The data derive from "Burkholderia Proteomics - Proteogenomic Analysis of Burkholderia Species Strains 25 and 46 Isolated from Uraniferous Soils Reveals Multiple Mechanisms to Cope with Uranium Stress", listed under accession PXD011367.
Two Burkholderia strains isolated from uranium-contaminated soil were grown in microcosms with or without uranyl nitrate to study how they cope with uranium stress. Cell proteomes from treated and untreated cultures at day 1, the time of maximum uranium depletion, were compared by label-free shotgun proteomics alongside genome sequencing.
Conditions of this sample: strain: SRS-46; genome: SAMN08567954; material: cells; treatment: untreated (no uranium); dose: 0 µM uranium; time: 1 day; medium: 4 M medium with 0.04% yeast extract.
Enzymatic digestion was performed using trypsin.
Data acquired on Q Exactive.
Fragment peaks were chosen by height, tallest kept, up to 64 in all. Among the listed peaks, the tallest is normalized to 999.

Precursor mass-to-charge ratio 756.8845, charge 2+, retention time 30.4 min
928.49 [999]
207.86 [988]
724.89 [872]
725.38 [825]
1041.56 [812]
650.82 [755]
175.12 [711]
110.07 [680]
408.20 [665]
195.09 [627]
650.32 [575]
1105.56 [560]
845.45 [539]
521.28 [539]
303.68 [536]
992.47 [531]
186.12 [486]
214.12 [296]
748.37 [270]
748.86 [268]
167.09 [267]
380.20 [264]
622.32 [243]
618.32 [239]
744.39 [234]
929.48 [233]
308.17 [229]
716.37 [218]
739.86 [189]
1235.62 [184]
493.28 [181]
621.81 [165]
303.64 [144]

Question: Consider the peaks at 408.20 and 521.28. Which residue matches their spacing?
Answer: Gap: 113.08 | Match: leucine or isoleucine (L/I) | Residue mass: 113.08

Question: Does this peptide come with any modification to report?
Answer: Yes, it carries oxidation on M6.

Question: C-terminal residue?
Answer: That is arginine (R).

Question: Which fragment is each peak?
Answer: y1 (175.12), y7 (744.39), y8 (845.45), y9 (992.47), y10 (1105.56), y11^2+ (621.81), y12^2+ (650.32), b2 (214.12), b4 (408.20), b5 (521.28), y10-CH4SO (1041.56), y12-CH4SO^2+ (618.32), a2 (186.12), a4 (380.20), a5 (493.28), p-NH3^2+ (748.37), GH-CO internal (167.09), GH internal (195.09), GHL internal (308.17), immonium H (110.07), y12^2+ iso1 (650.82)

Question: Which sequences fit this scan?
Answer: NVGHLM(ox)TNGAVLDR (prob. 99%)